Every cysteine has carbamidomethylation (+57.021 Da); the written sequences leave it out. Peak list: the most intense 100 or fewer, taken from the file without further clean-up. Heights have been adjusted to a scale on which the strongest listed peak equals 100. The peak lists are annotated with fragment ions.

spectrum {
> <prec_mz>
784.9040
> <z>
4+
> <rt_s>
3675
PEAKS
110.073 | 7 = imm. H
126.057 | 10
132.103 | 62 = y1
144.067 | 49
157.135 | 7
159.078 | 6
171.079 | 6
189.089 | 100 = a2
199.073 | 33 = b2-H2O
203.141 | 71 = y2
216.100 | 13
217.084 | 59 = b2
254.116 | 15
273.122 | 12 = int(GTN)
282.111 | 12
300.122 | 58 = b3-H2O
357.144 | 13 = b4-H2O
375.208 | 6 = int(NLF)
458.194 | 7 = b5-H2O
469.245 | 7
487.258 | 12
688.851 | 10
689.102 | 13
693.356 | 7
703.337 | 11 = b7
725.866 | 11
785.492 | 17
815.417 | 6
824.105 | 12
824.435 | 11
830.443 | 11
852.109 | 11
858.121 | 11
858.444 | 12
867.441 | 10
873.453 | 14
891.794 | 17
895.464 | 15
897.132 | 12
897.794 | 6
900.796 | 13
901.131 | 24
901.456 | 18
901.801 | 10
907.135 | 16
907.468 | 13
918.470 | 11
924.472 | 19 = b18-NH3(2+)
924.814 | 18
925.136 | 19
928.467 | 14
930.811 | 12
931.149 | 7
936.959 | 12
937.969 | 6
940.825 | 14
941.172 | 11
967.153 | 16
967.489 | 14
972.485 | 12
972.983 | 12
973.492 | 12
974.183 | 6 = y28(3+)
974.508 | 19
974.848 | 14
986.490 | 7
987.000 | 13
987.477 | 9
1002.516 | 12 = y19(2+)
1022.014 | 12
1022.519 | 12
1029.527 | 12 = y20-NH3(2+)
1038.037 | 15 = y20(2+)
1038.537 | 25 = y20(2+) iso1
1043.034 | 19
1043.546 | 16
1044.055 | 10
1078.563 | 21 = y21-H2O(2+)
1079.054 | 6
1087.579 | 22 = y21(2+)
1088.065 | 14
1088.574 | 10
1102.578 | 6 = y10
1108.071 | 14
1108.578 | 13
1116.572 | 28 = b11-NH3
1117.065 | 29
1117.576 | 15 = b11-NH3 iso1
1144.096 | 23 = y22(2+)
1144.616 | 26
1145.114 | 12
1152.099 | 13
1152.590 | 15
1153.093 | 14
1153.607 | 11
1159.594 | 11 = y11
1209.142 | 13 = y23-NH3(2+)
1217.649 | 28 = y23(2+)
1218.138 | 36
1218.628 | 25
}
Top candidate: DTTGTNLFLVAAHEIGHSLGLFHSANTEAL (prob. 0.90)
Molecular formula: C139H214N38O45
Error: +7.8 ppm
Share of listed intensity explained: 41%

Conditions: The sample was prepared from Homo sapiens. Fragmentation technique: HCD.